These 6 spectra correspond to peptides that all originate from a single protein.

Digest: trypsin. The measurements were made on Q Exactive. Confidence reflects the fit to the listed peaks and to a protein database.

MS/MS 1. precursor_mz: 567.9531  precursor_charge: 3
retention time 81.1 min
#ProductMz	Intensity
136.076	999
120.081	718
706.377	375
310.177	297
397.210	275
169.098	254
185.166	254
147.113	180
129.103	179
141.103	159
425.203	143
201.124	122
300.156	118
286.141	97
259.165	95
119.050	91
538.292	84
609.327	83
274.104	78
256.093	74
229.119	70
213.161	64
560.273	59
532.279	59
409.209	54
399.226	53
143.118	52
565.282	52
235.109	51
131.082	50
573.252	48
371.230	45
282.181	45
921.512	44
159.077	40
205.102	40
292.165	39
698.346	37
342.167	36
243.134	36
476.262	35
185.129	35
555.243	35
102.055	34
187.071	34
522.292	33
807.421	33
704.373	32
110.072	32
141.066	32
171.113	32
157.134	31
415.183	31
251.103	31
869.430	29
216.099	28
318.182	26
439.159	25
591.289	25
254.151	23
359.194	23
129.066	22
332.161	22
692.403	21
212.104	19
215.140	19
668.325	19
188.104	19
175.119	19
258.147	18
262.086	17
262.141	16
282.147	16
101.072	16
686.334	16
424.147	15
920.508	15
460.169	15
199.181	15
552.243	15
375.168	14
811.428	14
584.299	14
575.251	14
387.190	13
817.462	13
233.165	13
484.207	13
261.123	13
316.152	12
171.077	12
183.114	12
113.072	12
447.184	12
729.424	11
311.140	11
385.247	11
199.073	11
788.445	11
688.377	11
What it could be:
- ASDIEGIFYPAIDYK, probability 99%
Peaks accounted for: y1+ = 147.113; y2+ = 310.177; y3+ = 425.203; y4+ = 538.292; y5+ = 609.327; y6+ = 706.377; y7+ = 869.430; b2+ = 159.077; b3+ = 274.104; b4+ = 387.190; b6+ = 573.252; b7+ = 686.334; y1-H2O+ = 129.103; y2-H2O+ = 292.165; y6-H2O+ = 688.377; b2-H2O+ = 141.066; b3-H2O+ = 256.093; b6-H2O+ = 555.243; b7-H2O+ = 668.325; a2+ = 131.082; a4+ = 359.194; int(PA-CO) = 141.103; int(GI-CO) = 143.118; int(AI-CO) = 157.134; int(PA) = 169.098; int(GI) = 171.113; int(AI) = 185.129; int(EG) = 187.071; int(DI-CO) = 201.124; int(IE-CO) = 215.140; int(DI) = 229.119; int(IE) = 243.134; int(YP) = 261.123; int(IEG-H2O) = 282.147; int(PAI) = 282.181; int(IEG) = 300.156; int(FY) = 311.140; int(SDI) = 316.152; int(GIF) = 318.182; int(YPA) = 332.161; int(PAID) = 397.210; int(DIEG) = 415.183; int(PAIDY) = 560.273; Imm-E = 102.055; Imm-F = 120.081; Imm-Y = 136.076

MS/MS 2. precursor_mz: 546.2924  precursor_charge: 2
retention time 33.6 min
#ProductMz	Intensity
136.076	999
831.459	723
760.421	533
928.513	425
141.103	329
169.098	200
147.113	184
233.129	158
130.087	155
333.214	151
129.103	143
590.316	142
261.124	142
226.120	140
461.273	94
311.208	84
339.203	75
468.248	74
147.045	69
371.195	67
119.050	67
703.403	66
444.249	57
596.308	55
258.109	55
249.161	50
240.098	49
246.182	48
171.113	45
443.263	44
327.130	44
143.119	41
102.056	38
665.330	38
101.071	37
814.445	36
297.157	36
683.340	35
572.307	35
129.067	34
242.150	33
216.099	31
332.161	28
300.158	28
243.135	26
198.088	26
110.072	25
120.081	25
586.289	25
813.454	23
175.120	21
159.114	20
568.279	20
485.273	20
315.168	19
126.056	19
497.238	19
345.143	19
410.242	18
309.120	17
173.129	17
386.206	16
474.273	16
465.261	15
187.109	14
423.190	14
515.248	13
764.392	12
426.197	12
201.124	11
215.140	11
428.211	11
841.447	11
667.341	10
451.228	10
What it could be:
- YPAGLEQSVK, probability 99%
Peaks accounted for: y1+ = 147.113; y2+ = 246.182; y3+ = 333.214; y4+ = 461.273; y5+ = 590.316; y6+ = 703.403; y7+ = 760.421; y8+ = 831.459; y9+ = 928.513; b2+ = 261.124; b3+ = 332.161; y1-H2O+ = 129.103; y1-NH3+ = 130.087; y4-H2O+ = 443.263; y4-NH3+ = 444.249; y5-H2O+ = 572.307; y8-H2O+ = 813.454; a2+ = 233.129; int(AG) = 129.067; int(PA-CO) = 141.103; int(GL-CO) = 143.119; int(SV-CO) = 159.114; int(PA) = 169.098; int(GL) = 171.113; int(SV) = 187.109; int(QS-H2O) = 198.088; int(LE-CO) = 215.140; int(QS) = 216.099; int(PAG) = 226.120; int(EQ-H2O) = 240.098; int(AGL) = 242.150; int(LE) = 243.135; int(EQ) = 258.109; int(QSV-H2O) = 297.157; int(GLE) = 300.158; int(QSV) = 315.168; int(EQS-H2O) = 327.130; int(PAGL) = 339.203; int(EQS) = 345.143; int(LEQ) = 371.195; int(PAGLE) = 468.248; int(PAGLEQ) = 596.308; Imm-Q = 101.071; Imm-E = 102.056; Imm-Y = 136.076

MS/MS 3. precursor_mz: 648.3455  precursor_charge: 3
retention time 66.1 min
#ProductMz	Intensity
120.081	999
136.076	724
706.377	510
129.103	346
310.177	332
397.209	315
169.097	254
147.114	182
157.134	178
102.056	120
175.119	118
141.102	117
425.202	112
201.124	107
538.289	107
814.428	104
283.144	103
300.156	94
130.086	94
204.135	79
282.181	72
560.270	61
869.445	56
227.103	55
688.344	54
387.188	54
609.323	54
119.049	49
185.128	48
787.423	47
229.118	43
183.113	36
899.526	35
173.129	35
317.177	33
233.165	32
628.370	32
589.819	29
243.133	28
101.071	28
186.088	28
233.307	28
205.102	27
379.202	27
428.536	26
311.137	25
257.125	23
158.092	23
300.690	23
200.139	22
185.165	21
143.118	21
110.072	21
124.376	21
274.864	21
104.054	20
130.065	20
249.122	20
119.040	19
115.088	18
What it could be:
- IKASDIEGIFYPAIDYK, probability 99%
Peaks accounted for: y1+ = 147.114; y2+ = 310.177; y3+ = 425.202; y4+ = 538.289; y5+ = 609.323; y6+ = 706.377; y7+ = 869.445; b6+ = 628.370; b7++ = 379.202; b8+ = 814.428; y1-H2O+ = 129.103; y1-NH3+ = 130.086; int(PA-CO) = 141.102; int(AI-CO) = 157.134; int(PA) = 169.097; int(AI) = 185.128; int(KA) = 200.139; int(DI-CO) = 201.124; int(DI) = 229.118; int(IE) = 243.133; int(PAI) = 282.181; int(FY-CO) = 283.144; int(IEG) = 300.156; int(FY) = 311.137; int(ASDI) = 387.188; int(PAID) = 397.209; int(PAIDY) = 560.270; Imm-E = 102.056; Imm-F = 120.081; Imm-Y = 136.076

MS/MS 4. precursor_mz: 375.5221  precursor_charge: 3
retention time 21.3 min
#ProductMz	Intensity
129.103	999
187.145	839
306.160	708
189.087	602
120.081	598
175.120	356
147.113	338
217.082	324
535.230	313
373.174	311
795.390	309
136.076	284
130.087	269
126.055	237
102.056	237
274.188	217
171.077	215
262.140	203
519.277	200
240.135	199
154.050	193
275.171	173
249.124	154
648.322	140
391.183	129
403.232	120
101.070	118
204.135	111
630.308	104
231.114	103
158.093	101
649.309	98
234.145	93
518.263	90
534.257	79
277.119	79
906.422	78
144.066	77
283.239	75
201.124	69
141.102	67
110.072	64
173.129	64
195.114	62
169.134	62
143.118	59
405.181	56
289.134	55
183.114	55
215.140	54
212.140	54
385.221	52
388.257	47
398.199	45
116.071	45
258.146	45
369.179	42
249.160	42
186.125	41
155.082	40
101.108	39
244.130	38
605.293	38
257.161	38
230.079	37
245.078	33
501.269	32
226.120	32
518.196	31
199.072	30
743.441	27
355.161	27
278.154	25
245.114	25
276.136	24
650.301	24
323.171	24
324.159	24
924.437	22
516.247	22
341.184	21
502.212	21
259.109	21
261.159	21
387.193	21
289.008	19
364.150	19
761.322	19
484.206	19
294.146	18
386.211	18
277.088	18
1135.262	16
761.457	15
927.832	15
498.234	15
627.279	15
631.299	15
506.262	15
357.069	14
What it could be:
- LSEFEKEDK, probability 99%
Peaks accounted for: y1+ = 147.113; y2+ = 262.140; y3+ = 391.183; y4+ = 519.277; y5+ = 648.322; y6+ = 795.390; y6++ = 398.199; y7+ = 924.437; b2+ = 201.124; y1-H2O+ = 129.103; y1-NH3+ = 130.087; y2-H2O+ = 244.130; y2-NH3+ = 245.114; y3-H2O+ = 373.174; y4-H2O+ = 501.269; y5-H2O+ = 630.308; y5-NH3+ = 631.299; y7-H2O+ = 906.422; b2-H2O+ = 183.114; a2+ = 173.129; int(SEF) = 364.150; int(EKED) = 502.212; int(EFEK) = 534.257; Imm-K = 101.108; Imm-E = 102.056; Imm-F = 120.081

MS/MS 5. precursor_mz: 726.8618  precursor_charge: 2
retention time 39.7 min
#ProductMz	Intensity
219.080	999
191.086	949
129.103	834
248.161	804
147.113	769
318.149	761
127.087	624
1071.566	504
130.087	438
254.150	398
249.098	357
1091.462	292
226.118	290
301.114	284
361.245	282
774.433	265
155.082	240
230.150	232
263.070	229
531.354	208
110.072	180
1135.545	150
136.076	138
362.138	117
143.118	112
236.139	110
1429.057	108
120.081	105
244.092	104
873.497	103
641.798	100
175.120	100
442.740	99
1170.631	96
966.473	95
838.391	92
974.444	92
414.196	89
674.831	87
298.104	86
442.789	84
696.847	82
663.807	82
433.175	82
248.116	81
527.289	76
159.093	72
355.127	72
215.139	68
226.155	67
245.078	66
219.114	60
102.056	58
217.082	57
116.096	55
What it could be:
- M[Oxidation]AVDM[Oxidation]VNEGLITK, probability 99%
Peaks accounted for: y1+ = 147.113; y2+ = 248.161; y3+ = 361.245; y5+ = 531.354; y7+ = 774.433; y8+ = 873.497; b2+ = 219.080; b3+ = 318.149; b4+ = 433.175; y1-H2O+ = 129.103; y1-NH3+ = 130.087; y2-H2O+ = 230.150; y10-CH4SO+ = 1071.566; y11-CH4SO+ = 1170.631; b2-CH4SO+ = 155.082; b3-CH4SO+ = 254.150; a2+ = 191.086; int(IT) = 215.139; int(NE) = 244.092; int(DM[Oxidation]) = 263.070; int(NEG) = 301.114; int(VDM[Oxidation]) = 362.138; int(NEGL) = 414.196; Imm-E = 102.056

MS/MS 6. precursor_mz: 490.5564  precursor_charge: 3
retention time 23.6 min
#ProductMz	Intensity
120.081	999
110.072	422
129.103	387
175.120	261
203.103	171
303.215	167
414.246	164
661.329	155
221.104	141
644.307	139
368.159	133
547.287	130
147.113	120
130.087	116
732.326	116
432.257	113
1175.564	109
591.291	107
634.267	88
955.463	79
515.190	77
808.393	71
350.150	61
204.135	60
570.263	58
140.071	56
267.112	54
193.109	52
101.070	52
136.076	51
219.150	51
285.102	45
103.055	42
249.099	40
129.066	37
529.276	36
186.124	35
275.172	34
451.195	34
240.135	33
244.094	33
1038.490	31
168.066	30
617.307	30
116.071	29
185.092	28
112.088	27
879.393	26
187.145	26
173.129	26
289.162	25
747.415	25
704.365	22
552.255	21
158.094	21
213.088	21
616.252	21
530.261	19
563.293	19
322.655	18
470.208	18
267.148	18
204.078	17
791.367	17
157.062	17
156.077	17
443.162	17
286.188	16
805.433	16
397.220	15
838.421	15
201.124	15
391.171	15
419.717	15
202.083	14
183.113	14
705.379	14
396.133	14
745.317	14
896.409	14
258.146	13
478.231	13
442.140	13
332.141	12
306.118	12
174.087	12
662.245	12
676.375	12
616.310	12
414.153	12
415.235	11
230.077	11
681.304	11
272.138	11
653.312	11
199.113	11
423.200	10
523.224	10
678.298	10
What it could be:
- TEHM[Oxidation]FFNDEKR, probability 99%
Peaks accounted for: y1+ = 175.120; y2+ = 303.215; y3+ = 432.257; y4+ = 547.287; y5+ = 661.329; y6+ = 808.393; y7+ = 955.463; y7++ = 478.231; b3+ = 368.159; b4+ = 515.190; y1-NH3+ = 158.094; y2-NH3+ = 286.188; y3-H2O+ = 414.246; y3-NH3+ = 415.235; y4-H2O+ = 529.276; y4-NH3+ = 530.261; y5-NH3+ = 644.307; y5-NH3++ = 322.655; y6-NH3+ = 791.367; y9-CH4SO+ = 1175.564; b2-H2O+ = 213.088; b3-H2O+ = 350.150; b4-CH4SO+ = 451.195; b4-H2O++ = 249.099; a2+ = 203.103; int(ND-CO) = 202.083; int(ND) = 230.077; int(EK-H2O) = 240.135; int(EK) = 258.146; int(HM[Oxidation]) = 285.102; Imm-H = 110.072; Imm-R-NH3 = 112.088; Imm-F = 120.081

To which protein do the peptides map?
Pyruvate, phosphate dikinase (HMPREF9195_01459, A0AA87NQM2, Treponema medium).

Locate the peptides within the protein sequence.
YPAGLEQSVK (63-72), LSEFEKEDK (306-314), MAVDMVNEGLITK (364-376), IKASDIEGIFYPAIDYK (383-399), ASDIEGIFYPAIDYK (385-399), TEHMFFNDEKR (578-588).

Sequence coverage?
60 of 920 residues; coverage 7%.